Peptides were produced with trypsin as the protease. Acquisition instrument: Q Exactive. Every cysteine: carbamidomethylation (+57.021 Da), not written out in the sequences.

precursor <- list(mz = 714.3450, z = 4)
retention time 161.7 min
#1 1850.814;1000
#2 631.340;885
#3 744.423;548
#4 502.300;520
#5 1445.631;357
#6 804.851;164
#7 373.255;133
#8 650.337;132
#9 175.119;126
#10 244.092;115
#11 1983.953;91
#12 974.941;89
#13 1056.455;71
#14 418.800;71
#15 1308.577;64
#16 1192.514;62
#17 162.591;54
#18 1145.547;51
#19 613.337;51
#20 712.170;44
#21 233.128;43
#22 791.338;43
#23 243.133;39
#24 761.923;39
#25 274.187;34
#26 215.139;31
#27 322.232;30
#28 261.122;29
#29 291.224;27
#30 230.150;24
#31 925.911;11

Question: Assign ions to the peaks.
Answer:
m/z 175.119: y1+
m/z 215.139: internal-LE-CO
m/z 230.150: internal-TK
m/z 233.128: internal-PY-CO
m/z 243.133: internal-LE
m/z 244.092: b2+
m/z 261.122: internal-PY
m/z 274.187: y2+
m/z 373.255: y3+
m/z 502.300: y4+
m/z 631.340: y5+
m/z 744.423: y6+
m/z 804.851: b12++
m/z 925.911: b14++
m/z 1308.577: b10+
m/z 1445.631: b11+
m/z 1850.814: b14+

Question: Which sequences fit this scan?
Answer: DQWTKYEEEVHYLEPYLEEVVR
Estimated confidence: 99%
Not ruled out: -